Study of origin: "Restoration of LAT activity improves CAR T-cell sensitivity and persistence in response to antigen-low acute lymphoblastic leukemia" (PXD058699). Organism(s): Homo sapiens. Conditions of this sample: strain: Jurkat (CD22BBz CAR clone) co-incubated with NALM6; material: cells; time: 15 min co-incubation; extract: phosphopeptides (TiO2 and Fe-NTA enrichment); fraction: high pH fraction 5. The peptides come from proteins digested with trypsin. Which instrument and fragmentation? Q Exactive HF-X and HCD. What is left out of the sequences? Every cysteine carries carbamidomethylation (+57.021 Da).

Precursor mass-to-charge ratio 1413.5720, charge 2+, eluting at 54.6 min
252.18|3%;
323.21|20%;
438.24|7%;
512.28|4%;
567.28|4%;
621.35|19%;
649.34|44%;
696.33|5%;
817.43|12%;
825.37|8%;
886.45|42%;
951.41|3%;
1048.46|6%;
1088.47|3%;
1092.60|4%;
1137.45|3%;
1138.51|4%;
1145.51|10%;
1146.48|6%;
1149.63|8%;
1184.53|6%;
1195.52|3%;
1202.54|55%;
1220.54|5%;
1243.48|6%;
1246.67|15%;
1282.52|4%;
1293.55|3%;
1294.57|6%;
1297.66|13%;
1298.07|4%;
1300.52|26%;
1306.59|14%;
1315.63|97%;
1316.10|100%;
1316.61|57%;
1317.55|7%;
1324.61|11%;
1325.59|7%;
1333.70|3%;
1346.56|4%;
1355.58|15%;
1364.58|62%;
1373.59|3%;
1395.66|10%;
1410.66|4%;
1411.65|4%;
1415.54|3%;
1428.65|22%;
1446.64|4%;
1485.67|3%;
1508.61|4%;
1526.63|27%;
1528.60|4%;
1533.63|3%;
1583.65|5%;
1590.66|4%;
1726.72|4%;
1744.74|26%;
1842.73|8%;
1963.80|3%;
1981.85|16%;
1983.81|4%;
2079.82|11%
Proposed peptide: AAAAGLGHPAS(ph)PGGSEDGPPGS(ph)EEEDAAR(+6), high, 99%
Calculated monoisotopic mass: 2825.1274 Da
Precursor error: +0.7 ppm
Explained intensity: 51%
Bond coverage: 15 of 28
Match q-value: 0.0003
From protein: AT-rich interactive domain-containing protein 3A (ARID3A, Q99856)
Species: Homo sapiens
Measured neutral mass: 2825.129 Da
Labelled peaks: 252.18 = y2, 323.21 = y3, 438.24 = y4, 567.28 = y5, 696.33 = y6, 825.37 = y7, 1300.52 = y12, 1415.54 = y13, 1842.73 = y18, 512.28 = b7, 649.34 = b8, 817.43 = b10, 1138.51 = b13, 1195.52 = b14, 1526.63 = b17, 1583.65 = b18, 951.41 = y9-H3PO4, 1048.46 = y10-H3PO4, 1145.51 = y11-H3PO4, 1202.54 = y12-H3PO4, 1533.63 = y15-H3PO4, 1590.66 = y16-H3PO4, 1744.74 = y18-H3PO4, 2079.82 = y21-H3PO4, 1137.45 = y23-H3PO4 2+, 1293.55 = y27-H3PO4 2+, 886.45 = b11-H3PO4, 1428.65 = b17-H3PO4, 1508.61 = b17-H2O, 1485.67 = b18-H3PO4, 621.35 = a8, 1364.58 = prec-H3PO4 2+